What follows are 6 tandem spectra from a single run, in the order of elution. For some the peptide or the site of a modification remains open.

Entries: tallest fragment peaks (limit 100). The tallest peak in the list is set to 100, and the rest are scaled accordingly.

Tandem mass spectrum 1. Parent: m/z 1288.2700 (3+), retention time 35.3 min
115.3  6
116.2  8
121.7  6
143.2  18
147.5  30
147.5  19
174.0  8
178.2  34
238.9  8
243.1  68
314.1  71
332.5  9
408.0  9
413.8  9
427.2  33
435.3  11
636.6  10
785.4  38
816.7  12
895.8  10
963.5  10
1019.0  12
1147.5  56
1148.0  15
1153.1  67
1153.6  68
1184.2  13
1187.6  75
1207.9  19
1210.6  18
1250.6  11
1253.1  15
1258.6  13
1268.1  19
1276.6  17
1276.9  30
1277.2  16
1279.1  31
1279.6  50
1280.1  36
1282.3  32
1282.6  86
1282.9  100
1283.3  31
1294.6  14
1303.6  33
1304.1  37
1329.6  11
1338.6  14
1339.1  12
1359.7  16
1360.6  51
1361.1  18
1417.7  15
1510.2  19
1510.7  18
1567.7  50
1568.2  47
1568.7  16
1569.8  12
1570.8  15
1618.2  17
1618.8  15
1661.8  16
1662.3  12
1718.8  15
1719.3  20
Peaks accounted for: b2 243.1, b3 314.1, b4 427.2, y15++ 785.4, b23++ 1147.5, y23++ 1153.6, y35+++ 1184.2, y11 1187.6, y36+++ 1207.9, y24++ 1210.6, y37+++ 1250.6, y12 1258.6, y25++ 1268.1, precursor-H2O+++ 1282.6, y26++ or b26++ 1303.6, b27-H2O++ 1329.6, b27++ 1338.6, y13 1359.7, y27++ 1360.6, y30++ 1510.2, y31++ 1567.7, y15 1569.8, y32++ 1618.2, y33++ 1661.8, y34++ 1719.3
Suggested sequence: NQALNSTN[Deamidated]GELNADDPTAGHSNAPITAPAEVEVADETK (confidence 60%) / NQALNSTNGELN[Deamidated]ADDPTAGHSNAPITAPAEVEVADETK (confidence 25%)

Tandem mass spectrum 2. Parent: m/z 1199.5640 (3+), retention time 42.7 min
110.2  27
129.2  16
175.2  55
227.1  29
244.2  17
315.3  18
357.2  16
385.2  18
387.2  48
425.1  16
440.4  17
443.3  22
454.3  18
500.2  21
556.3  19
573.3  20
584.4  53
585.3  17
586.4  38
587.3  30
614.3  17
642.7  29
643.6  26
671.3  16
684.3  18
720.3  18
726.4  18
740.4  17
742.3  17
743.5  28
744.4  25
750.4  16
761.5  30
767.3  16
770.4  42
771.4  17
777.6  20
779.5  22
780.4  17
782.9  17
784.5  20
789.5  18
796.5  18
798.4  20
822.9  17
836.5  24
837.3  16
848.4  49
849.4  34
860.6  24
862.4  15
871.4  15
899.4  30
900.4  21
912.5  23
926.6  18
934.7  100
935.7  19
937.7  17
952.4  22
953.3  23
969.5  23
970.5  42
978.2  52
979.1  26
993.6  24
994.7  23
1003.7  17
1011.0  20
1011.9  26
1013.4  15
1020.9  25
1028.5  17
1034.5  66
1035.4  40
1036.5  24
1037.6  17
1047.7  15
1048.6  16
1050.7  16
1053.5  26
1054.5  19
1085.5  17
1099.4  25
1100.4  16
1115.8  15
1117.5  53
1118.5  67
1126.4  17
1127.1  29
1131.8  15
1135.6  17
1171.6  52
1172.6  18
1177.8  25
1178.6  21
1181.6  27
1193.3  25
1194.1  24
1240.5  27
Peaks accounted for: imm(H) 110.2, y1 175.2, y3 387.2, y4 500.2, a5 556.3, b5 584.4, b5 isotope 585.3, y10++ 586.4, y5 587.3, y7 761.5, b6 770.4, y15++ 836.5, y8 848.4, y8 isotope 849.4, b7 899.4, b7 isotope 900.4, y17++ 934.7, b8 970.5, y18++ 978.2, y9 1034.5, y9 isotope 1035.4, b9-H2O 1099.4, b9-H2O isotope 1100.4, b9 1117.5, y10 1171.6, y10 isotope 1172.6
Suggested sequence: EFLGHWEAM[Oxidation]PEPTVSPVNASDIHWSSSSLPDR picked at isotope +2 (confidence 95%)
Chemical formula: C159H232N42O52S; Intensity explained: 40%

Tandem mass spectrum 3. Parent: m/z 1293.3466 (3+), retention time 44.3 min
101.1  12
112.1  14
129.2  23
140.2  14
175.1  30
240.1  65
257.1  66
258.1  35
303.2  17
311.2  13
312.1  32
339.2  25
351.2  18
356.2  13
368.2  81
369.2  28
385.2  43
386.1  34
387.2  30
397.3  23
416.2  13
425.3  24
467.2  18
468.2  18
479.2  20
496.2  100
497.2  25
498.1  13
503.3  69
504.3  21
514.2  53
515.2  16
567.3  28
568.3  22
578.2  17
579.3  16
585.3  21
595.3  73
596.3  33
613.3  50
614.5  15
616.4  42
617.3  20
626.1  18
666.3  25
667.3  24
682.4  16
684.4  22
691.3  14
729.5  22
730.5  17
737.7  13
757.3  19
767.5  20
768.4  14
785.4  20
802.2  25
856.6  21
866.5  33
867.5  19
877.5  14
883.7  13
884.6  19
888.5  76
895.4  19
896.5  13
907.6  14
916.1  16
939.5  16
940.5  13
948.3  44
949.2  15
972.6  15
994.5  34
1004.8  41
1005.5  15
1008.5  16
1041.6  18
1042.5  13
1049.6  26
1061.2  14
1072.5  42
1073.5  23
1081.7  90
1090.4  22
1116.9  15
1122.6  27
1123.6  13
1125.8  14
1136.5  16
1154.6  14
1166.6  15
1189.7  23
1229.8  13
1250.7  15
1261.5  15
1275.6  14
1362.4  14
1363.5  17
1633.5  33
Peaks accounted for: y1 175.1, b2-H2O 240.1, y2 303.2, b3-H2O 368.2, b3-H2O isotope 369.2, y3 416.2, b4-H2O 496.2, y4 503.3, y4 isotope 504.3, b4 514.2, b4 isotope 515.2, a5 585.3, b5-H2O 595.3, b5-H2O isotope 596.3, b5 613.3, b5 isotope 614.5, y5 616.4, y5 isotope 617.3, y10++ 626.1, b6-H2O 666.3, y11++ 682.4, b6 684.4, y6 729.5, b7 785.4, y7 866.5, y7 isotope 867.5, y15++ 948.3, y8 994.5, y16++ 1004.8, b9 1041.6, b9 isotope 1042.5, y17++ 1061.2, y9 1122.6, y9 isotope 1123.6, b10 1154.6, y10 1250.7, y22++ 1362.4
Suggested sequence: EQQQVATQQLAFQQQLLQM[Oxidation]QQLQQQHLLSLQR picked at isotope +1 (confidence 50%) / EQQQVATQQLAFQQQ[Deamidated]LLQM[Oxidation]QQLQQQHLLSLQR (confidence 10%) / EQQQVATQQLAFQQQLLQM[Oxidation]QQ[Deamidated]LQQQHLLSLQR (confidence 10%) / EQQQVATQQLAFQQQLLQM[Oxidation]Q[Deamidated]QLQQQHLLSLQR (confidence 5%)

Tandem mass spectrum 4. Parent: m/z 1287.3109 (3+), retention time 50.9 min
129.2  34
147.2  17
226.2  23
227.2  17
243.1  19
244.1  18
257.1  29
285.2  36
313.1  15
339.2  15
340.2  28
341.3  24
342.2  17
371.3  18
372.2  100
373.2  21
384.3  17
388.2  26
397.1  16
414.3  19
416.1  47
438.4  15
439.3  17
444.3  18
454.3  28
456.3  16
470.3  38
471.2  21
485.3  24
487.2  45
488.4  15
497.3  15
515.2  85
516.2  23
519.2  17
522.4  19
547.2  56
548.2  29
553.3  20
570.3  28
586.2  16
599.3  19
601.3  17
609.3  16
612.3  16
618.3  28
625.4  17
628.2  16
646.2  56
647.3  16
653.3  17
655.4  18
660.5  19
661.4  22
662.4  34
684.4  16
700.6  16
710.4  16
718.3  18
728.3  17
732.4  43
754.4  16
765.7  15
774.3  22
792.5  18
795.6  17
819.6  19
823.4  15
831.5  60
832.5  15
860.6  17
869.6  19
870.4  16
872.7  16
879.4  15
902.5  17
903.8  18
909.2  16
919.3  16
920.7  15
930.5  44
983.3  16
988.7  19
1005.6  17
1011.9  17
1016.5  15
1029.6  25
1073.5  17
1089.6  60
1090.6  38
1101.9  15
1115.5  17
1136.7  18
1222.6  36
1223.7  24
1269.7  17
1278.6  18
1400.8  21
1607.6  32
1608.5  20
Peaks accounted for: y1 147.2, y2-H2O or a4 257.1, b4 285.2, y3 372.2, y3 isotope 373.2, b5 416.1, y4-NH3 470.3, y4 487.2, y4 isotope 488.4, b6 515.2, b6 isotope 516.2, a7 618.3, b7 646.2, b7 isotope 647.3, y7 792.5, y8 879.4, b19++ 920.7, y10 1089.6, y10 isotope 1090.6, b12 1115.5, b25-H2O++ 1269.7, b25++ 1278.6, y13 1400.8, y30++ 1607.6
Suggested sequence: AGGVMVMPEGADTVSRPSPDYPMLPTIPLSAFSDPKK picked at isotope +1 (confidence 90%)
Chemical formula: C171H272N42O53S3; Intensity explained: 34%

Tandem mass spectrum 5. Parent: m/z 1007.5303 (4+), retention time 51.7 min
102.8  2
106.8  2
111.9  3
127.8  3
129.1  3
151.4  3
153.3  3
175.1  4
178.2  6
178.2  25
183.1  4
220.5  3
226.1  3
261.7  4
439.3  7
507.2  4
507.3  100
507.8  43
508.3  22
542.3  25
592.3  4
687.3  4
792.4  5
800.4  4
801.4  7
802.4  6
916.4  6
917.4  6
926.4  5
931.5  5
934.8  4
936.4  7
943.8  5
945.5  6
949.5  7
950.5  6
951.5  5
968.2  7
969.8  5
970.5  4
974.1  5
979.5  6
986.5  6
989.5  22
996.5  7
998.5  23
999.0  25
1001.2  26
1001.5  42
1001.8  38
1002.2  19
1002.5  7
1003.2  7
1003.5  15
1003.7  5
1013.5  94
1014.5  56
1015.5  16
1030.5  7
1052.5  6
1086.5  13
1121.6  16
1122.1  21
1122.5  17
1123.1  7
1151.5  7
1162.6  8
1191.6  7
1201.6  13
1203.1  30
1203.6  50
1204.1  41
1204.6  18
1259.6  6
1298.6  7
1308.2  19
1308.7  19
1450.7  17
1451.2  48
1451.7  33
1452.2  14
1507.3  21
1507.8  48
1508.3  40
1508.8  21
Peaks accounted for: y1 175.1, b2 226.1, y9++ 507.3, y5 542.3, y8 916.4, b8 945.5, y9-NH3 996.5, b17++ 1001.5, precursor-H2O++++ 1003.5, y9 1013.5, y9 isotope 1014.5, b19++ 1086.5, b20++ 1122.1, b31+++ 1162.6, b21++ 1203.6, y12 1298.6, b23++ 1308.7, b26++ 1451.2, b27++ 1507.8
Suggested sequence: KPLRYEASTNELIN[Deamidated]EELGIAYPIIDGIPNM[Oxidation]IPQAAR (confidence 45%) / KPLRYEASTN[Deamidated]ELINEELGIAYPIIDGIPNM[Oxidation]IPQAAR (confidence 35%)

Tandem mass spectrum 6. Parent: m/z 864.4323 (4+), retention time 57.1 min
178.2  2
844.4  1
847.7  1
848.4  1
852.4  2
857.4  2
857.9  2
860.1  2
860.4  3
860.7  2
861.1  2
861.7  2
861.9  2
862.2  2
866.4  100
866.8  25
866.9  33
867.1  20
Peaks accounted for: no ion series assigned
Suggested sequence: no reliable match

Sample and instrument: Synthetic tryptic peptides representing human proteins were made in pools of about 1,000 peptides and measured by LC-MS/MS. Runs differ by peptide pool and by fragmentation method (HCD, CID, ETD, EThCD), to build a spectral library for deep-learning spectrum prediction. Recorded for this sample: run type: standard; material: synthetic tryptic peptide pool. Measured on Orbitrap Fusion ETD (HCD). Fragment masses are of low resolution, good to about 0.5 m/z. Origin: chemical peptide synthesis.